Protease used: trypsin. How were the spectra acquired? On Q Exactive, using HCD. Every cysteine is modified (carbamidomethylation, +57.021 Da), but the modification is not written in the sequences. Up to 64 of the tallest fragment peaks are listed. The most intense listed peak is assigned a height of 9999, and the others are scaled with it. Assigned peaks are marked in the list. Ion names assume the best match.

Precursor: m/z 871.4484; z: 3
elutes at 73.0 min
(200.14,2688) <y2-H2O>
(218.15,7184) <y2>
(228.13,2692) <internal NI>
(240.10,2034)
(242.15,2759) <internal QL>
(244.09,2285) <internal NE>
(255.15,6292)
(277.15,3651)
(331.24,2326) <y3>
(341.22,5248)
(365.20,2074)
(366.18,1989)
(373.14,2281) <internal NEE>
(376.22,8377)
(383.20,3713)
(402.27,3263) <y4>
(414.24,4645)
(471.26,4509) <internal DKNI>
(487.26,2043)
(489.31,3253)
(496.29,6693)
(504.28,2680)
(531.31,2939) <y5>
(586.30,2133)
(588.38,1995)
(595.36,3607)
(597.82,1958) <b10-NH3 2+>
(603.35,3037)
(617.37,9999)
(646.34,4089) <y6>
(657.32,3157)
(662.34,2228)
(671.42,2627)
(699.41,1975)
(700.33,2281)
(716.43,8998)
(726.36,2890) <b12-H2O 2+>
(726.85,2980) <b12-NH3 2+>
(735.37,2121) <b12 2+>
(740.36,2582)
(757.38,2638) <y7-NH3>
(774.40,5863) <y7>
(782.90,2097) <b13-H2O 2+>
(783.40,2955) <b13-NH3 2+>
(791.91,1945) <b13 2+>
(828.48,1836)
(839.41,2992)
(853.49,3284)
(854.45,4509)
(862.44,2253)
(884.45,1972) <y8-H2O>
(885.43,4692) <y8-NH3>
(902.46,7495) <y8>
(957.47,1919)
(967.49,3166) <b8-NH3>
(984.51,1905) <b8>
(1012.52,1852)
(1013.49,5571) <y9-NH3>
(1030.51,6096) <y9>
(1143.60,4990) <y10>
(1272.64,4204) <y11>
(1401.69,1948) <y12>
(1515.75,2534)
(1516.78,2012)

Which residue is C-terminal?
K (lysine).

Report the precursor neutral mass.
Using (m/z − 1.00728) × 3, the mass is 2611.323 Da.

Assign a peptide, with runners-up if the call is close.
QKDKNIEQLNEELQQQDEAIAK, firm, 99%

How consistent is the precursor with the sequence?
+5.5 ppm, based on a calculated m/z of 871.4436.

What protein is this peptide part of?
Myosin motor domain-containing protein (NEMVEDRAFT_v1g60683, A7RUF8), residues 252 to 273.